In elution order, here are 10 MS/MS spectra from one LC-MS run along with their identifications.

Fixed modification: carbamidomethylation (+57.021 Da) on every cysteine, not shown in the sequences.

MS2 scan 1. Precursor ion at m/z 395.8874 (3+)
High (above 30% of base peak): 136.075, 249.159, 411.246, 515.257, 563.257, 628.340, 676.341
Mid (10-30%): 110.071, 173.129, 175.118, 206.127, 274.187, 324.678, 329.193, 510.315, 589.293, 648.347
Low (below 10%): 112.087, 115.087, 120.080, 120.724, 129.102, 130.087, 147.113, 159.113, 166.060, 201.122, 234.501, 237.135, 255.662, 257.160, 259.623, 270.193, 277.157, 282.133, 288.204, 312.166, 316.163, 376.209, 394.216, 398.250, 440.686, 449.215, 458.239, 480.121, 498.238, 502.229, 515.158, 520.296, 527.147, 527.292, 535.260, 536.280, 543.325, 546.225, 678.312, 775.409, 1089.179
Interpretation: YRENIVHVR
Reliability: 99%
Other possibilities: none in contention
Chemical formula: C52H84N18O14
Calculated mass: 1184.6414 Da
Taxon: Mus musculus
Residues whose order the peaks leave open: Y1-E3
Ions assigned: 175.118 [y1], 274.187 [y2], 411.246 [y3], 206.127 [y3++], 510.315 [y4], 255.662 [y4++], 449.215 [b3], 563.257 [b4], 282.133 [b4++], 676.341 [b5], 775.409 [b6], 257.160 [y2-NH3], 394.216 [y3-NH3], 535.260 [a4], 648.347 [a5], 237.135 [VH internal], 110.071 [immonium H], 112.087 [immonium R-NH3], 136.075 [immonium Y]

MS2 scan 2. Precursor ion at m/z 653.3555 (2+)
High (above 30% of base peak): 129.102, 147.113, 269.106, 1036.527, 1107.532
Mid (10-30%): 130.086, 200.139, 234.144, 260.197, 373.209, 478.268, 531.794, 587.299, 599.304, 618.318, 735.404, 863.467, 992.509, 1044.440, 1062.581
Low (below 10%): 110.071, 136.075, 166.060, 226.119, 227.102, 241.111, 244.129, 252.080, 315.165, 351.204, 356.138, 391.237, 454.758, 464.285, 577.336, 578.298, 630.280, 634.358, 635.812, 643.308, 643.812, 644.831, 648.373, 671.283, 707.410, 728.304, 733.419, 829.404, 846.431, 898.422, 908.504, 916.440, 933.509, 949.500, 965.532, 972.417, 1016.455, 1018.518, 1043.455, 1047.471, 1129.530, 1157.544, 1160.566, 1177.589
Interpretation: KDPGPVIPEPEK
Reliability: 99%
Other possibilities: none in contention
Chemical formula: C59H96N14O19
Calculated mass: 1304.6976 Da
Taxon: Mus musculus
Residues whose order the peaks leave open: K1-D2, P5-I7, P8-E9, P10-E11
Ions assigned: 147.113 [y1], 373.209 [y3], 599.304 [y5], 908.504 [y8], 454.758 [y8++], 965.532 [y9], 1062.581 [y10], 531.794 [y10++], 244.129 [b2], 707.410 [b7], 933.509 [b9], 129.102 [y1-H2O], 130.086 [y1-NH3], 226.119 [b2-H2O], 227.102 [b2-NH3], 351.204 [PGPV internal], 464.285 [PGPVI internal]
Probably mixed in: AKDEQSAVSMLK, charge 2, m/z 653.83; its peaks: 200.139 [b2], 260.197 [y2], 315.165 [b3], 391.237 [y3], 478.268 [y4], 577.336 [y5], 648.373 [y6], 735.404 [y7], 829.404 [b8], 863.467 [y8], 916.440 [b9], 992.509 [y9], 1047.471 [b10], 1107.532 [y10], 1160.566 [b11]

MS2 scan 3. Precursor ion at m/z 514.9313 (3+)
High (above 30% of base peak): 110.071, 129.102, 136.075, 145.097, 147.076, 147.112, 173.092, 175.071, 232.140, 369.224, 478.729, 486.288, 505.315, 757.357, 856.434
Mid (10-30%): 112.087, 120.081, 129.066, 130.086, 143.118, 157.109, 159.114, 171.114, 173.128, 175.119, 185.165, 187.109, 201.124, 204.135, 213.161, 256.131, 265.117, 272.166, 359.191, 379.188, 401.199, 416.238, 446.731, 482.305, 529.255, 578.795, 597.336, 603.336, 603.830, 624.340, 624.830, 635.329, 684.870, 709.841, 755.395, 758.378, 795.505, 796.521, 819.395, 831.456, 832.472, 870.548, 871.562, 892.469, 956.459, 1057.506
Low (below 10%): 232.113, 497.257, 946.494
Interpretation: SSVLVTHAELM[+15.9949]PDK
Reliability: 99%
Other possibilities: none in contention
Chemical formula: C66H111N17O23S
Calculated mass: 1541.7759 Da
Taxon: Mus musculus
Residues whose order the peaks leave open: A8-M11, P12-D13
Ions assigned: 147.112 [y1], 359.191 [y3], 819.395 [y7], 956.459 [y8], 478.729 [y8++], 1057.506 [y9], 529.255 [y9++], 578.795 [y10++], 635.329 [y11++], 684.870 [y12++], 175.071 [b2], 486.288 [b5], 129.102 [y1-H2O], 130.086 [y1-NH3], 755.395 [y7-CH4SO], 401.199 [y7-H2O++], 446.731 [y8-CH4SO++], 497.257 [y9-CH4SO++], 256.131 [b3-H2O], 147.076 [a2], 110.071 [immonium H]
Probably mixed in: TAVCDIPPR, charge 2, m/z 514.76; its peaks: 173.092 [b2], 175.119 [y1], 369.224 [y3], 597.336 [y5], 757.357 [b7], 856.434 [y7]

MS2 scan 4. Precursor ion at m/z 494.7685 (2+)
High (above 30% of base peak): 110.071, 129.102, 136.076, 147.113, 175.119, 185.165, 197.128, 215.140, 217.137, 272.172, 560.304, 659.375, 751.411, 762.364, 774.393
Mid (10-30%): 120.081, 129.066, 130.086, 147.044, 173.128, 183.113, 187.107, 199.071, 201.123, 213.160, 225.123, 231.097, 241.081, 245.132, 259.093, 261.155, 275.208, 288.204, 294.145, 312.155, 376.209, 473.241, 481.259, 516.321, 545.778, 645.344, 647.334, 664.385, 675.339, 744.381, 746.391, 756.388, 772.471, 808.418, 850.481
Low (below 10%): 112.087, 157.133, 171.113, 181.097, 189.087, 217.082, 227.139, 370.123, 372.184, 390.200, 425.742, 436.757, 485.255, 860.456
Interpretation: ESLVGLENK
Reliability: 99%
Other possibilities: none in contention
Chemical formula: C42H73N11O16
Calculated mass: 987.5237 Da
Taxon: Mus musculus
Residues whose order the peaks leave open: E1-S2, G5-L6
Ions assigned: 147.113 [y1], 261.155 [y2], 390.200 [y3], 560.304 [y5], 659.375 [y6], 772.471 [y7], 217.082 [b2], 129.102 [y1-H2O], 130.086 [y1-NH3], 372.184 [y3-H2O], 199.071 [b2-H2O], 312.155 [b3-H2O], 189.087 [a2]

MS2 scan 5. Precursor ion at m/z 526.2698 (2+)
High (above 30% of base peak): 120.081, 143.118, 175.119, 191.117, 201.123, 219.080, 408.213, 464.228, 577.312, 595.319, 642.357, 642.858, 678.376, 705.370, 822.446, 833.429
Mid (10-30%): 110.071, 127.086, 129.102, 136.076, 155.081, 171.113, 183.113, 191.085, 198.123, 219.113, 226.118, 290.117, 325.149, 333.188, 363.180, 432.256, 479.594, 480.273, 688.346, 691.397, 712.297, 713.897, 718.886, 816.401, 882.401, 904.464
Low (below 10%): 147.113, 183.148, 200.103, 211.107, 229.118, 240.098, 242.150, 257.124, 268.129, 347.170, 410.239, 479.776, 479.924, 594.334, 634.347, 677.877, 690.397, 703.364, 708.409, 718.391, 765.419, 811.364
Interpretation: FAQQITGMR
Reliability: 99%
Other possibilities: none in contention
Chemical formula: C45H74N14O13S
Calculated mass: 1050.5280 Da
Residues whose order the peaks leave open: G7-M8
Ions assigned: 175.119 [y1], 363.180 [y3], 464.228 [y4], 577.312 [y5], 705.370 [y6], 833.429 [y7], 904.464 [y8], 219.113 [b2], 347.170 [b3], 688.346 [y6-NH3], 816.401 [y7-NH3], 408.213 [y7-H2O++], 191.117 [a2], 290.117 [TGM internal], 120.081 [immonium F]

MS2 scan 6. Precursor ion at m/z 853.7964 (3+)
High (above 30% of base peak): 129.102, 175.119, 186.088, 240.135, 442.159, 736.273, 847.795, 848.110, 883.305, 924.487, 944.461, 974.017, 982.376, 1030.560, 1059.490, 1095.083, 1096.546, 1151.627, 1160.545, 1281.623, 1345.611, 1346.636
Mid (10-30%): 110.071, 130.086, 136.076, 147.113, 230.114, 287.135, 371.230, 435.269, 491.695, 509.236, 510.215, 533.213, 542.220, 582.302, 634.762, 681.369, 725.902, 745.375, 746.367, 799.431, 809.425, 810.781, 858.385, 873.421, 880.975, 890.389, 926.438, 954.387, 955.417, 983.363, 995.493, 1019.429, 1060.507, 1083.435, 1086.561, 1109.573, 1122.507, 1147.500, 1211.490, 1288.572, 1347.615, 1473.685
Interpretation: EKLELVSYFGKRPPGVLHCTTK
Reliability: 99%
Other possibilities: none in contention
Chemical formula: C116H187N31O32S
Calculated mass: 2558.3679 Da
Taxon: Mus musculus
Residues whose order the peaks leave open: G10-R12, P13-H18, C19-T21
Ions assigned: 147.113 [y1], 509.236 [y4], 799.431 [y14++], 880.975 [y15++], 924.487 [y16++], 974.017 [y17++], 1030.560 [y18++], 1095.083 [y19++], 1151.627 [y20++], 810.781 [y21+++], 371.230 [b3], 1109.573 [b9], 725.902 [b12++], 129.102 [y1-H2O], 130.086 [y1-NH3], 995.493 [y9-NH3], 1086.561 [y19-NH3++], 240.135 [b2-H2O], 847.795 [precursor-H2O+++], 848.110 [precursor-NH3+++], 110.071 [immonium H], 136.076 [immonium Y]

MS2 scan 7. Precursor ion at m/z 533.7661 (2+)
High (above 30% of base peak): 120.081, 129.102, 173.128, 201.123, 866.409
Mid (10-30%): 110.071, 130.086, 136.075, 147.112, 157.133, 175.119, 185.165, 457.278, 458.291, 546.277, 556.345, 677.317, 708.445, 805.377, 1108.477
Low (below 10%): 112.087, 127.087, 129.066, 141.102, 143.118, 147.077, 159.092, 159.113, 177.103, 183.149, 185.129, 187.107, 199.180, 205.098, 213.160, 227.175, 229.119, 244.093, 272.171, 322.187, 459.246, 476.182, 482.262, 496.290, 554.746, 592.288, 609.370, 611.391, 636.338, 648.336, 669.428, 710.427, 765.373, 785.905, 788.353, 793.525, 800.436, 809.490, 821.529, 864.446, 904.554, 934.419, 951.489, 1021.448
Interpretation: SISMEQLMK
Reliability: 90%
Other possibilities: none in contention
Chemical formula: C44H79N11O15S2
Calculated mass: 1065.5199 Da
Taxon: Mus musculus
Residues whose order the peaks leave open: S1-I2, S3-M4, E5-M8
Ions assigned: 147.112 [y1], 648.336 [y5], 866.409 [y7], 201.123 [b2], 129.102 [y1-H2O], 130.086 [y1-NH3], 173.128 [a2], 476.182 [SMEQ internal]

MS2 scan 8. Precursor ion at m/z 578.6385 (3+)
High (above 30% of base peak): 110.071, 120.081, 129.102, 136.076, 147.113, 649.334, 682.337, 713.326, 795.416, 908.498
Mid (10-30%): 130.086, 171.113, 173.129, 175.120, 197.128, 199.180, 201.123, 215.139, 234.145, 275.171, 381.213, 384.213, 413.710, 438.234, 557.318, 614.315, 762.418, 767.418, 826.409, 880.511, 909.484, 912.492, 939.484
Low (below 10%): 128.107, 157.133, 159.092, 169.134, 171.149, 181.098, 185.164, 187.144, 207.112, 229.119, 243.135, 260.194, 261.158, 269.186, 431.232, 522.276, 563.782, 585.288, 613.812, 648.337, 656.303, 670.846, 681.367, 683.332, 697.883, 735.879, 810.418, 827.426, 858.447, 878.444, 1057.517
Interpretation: FGRYSALIIGM[+15.9949]AYGAK
Reliability: 99%
Other possibilities: none in contention
Chemical formula: C80H124N20O21S
Calculated mass: 1732.8971 Da
Taxon: Mus musculus
Residues whose order the peaks leave open: F1-A6, M11-A12, G14-A15
Ions assigned: 147.113 [y1], 275.171 [y3], 438.234 [y4], 656.303 [y6], 713.326 [y7], 826.409 [y8], 413.710 [y8++], 939.484 [y9], 682.337 [b6], 795.416 [b7], 908.498 [b8], 129.102 [y1-H2O], 130.086 [y1-NH3], 201.123 [y2-NH3], 649.334 [y7-CH4SO], 762.418 [y8-CH4SO], 767.418 [a7], 171.113 [IG internal], 431.232 [IIGM[+15.9949] internal], 120.081 [immonium F], 136.076 [immonium Y]

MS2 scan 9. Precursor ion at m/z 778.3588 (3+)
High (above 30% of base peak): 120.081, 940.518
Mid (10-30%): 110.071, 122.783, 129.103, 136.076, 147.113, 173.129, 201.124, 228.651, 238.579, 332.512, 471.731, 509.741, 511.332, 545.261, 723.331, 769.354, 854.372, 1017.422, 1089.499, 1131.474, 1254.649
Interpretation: FPNRLNM[+15.9949]EAINYMAADGDFK
Reliability: 90%
Other possibilities: none in contention
Chemical formula: C102H153N27O32S2
Calculated mass: 2332.0616 Da
Taxon: Mus musculus
Residues whose order the peaks leave open: F1-E8, A14-F19
Ions assigned: 147.113 [y1], 723.331 [y7], 854.372 [y8], 1017.422 [y9], 1131.474 [y10], 509.741 [b8++], 545.261 [b9++], 129.103 [y1-H2O], 120.081 [immonium F], 136.076 [immonium Y]

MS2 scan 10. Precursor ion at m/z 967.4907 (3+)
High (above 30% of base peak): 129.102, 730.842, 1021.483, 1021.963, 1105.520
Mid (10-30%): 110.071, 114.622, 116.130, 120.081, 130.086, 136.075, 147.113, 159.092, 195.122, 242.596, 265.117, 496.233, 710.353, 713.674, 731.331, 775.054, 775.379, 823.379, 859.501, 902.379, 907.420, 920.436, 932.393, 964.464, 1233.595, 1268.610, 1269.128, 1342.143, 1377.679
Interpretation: SRDYTRPDLPSGDGQPALDPAIAAAFAK
Reliability: 90%
Other possibilities: none in contention
Chemical formula: C127H198N36O42
Calculated mass: 2899.4464 Da
Residues whose order the peaks leave open: S1-D8, L9-D13, G14-Q15, P16-A17, L18-D19, P20-A21, I22-A25
Ions assigned: 147.113 [y1], 859.501 [y9], 496.233 [b8++], 730.842 [b13++], 823.379 [b15++], 907.420 [b17++], 1021.483 [b19++], 1105.520 [b21++], 1268.610 [b25++], 1342.143 [b26++], 1377.679 [b27++], 129.102 [y1-H2O], 130.086 [y1-NH3], 265.117 [YT internal], 120.081 [immonium F], 136.075 [immonium Y]

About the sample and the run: Species in the dataset: Homo sapiens and Mus musculus. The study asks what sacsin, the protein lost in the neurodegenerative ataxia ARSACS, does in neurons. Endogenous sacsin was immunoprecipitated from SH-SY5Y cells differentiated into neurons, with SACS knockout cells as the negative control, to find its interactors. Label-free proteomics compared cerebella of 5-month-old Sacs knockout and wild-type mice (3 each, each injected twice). Sample conditions: strain: C57BL/6; material: cerebellum; genotype: Sacs knockout; extract: whole tissue lysate (8 M urea); method: Orbitrap Exploris 480. Peptides were generated by digestion with trypsin. Method used for fragmentation: HCD.